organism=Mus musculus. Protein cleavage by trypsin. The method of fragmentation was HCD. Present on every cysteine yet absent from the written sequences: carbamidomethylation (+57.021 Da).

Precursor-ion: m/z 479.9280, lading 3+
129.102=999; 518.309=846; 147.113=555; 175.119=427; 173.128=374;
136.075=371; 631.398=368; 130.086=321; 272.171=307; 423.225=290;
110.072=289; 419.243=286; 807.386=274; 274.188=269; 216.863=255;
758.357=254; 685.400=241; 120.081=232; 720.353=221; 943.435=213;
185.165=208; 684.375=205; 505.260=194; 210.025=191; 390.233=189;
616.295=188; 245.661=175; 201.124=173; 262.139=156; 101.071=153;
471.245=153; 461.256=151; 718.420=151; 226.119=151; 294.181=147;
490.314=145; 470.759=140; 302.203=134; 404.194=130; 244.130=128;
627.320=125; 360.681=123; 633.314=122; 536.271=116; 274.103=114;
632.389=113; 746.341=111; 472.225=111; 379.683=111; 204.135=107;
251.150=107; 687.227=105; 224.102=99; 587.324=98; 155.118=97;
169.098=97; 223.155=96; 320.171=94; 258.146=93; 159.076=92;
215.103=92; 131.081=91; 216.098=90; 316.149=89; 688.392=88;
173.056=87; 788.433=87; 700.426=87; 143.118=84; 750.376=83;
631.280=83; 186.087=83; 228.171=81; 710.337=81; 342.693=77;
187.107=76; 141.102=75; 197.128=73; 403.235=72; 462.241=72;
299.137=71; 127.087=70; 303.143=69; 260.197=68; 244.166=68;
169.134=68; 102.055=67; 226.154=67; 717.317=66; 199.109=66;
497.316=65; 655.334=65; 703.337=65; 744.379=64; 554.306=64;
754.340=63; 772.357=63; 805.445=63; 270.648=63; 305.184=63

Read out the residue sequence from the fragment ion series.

Neutral mass 1436.762 Da (precursor m/z 479.9280, 3+).

y-ion series, C-terminus onward, starting at 19.018 (water plus a proton):
y1 147.113: +128.095 = K
y2 262.139: +115.026 = D
y3 390.233: +128.094 = K
y4 505.260: +115.027 = D
y5 633.314: +128.054 = Q
y6 720.353: +87.039 = S
y7 807.386: +87.033 = S
Going from the last y ion to the whole peptide (MH+): 630.38 = an open gap

We read the b series from the N-terminus, starting from a proton (1.007):
b2 320.171: +319.164 = a gap, perhaps R + Y
b3 419.243: +99.072 = V
b4 518.309: +99.066 = V
b5 631.398: +113.089 = L/I
b6 718.420: +87.022 = S
b7 805.445: +87.025 = S

Together the steps give {319.164}VVLSSQDKDK, with each open stretch written as its mass. L stands for leucine or isoleucine, which have the same mass.

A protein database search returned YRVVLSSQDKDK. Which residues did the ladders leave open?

YR weighs 319.164, for the gap of 319.164.
The whole peptide comes to 1436.762 Da, against 1436.762 measured.

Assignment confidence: high
Matched peaks: imm(Q) = 101.071 | y1-H2O = 129.102 | y1-NH3 = 130.086 | imm(Y) = 136.075 | y1 = 147.113 | y3-NH3(2+) = 187.107 | y2-H2O = 244.130 | y2 = 262.139 | b2-NH3 = 303.143 | b2 = 320.171 | y6(2+) = 360.681 | y3 = 390.233 | b7(2+) = 403.235 | y7(2+) = 404.194 | b3 = 419.243 | a4 = 490.314 | y4 = 505.260 | b4 = 518.309 | y5-NH3 = 616.295 | b5 = 631.398 | y5 = 633.314 | b6-H2O = 700.426 | y6-NH3 = 703.337 | b6 = 718.420 | y6 = 720.353 | b7-NH3 = 788.433 | b7 = 805.445 | y7 = 807.386